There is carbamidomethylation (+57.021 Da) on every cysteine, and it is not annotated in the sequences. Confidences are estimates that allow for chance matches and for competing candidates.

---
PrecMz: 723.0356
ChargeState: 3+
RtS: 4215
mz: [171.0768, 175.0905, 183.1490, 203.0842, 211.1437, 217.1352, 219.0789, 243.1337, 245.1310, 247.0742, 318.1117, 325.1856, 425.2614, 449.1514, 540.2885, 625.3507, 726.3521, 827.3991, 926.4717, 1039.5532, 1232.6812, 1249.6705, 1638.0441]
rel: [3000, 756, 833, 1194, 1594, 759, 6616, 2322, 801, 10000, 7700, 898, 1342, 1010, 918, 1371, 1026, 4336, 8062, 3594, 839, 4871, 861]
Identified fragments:
- y3, 425.26
- y4, 540.29
- y6, 726.35
- y7, 827.40
- y8, 926.47
- y9, 1039.55
- y11^2+, 625.35
- b2, 247.07
- b3, 318.11
- b4, 449.15
- a2, 219.08
- int. MA-28, 175.09
- int. PL-28, 183.15
- int. MA, 203.08
- int. PL, 211.14
- int. ML-28, 217.14
- int. LE, 243.13
- int. ML, 245.13
- int. INP, 325.19
Leading candidate: DMAMLEINPLIVTADDHLR (prob. 99%)
Precursor error: +1.7 ppm
Share of listed intensity explained: 85%
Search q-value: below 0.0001
From protein: Succinate--CoA ligase [ADP-forming] subunit beta (sucC, B8GYZ1)
Location: 202-220
Neutral mass: 2166.085 Da
Residues whose order the peaks leave open: D1-M2, L5-N8, P9-L10, A14-D15, H17-R19

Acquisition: Organism of origin: Caulobacter vibrioides. Protease used: trypsin. Instrument used: Q Exactive Plus. Fragmentation used: HCD.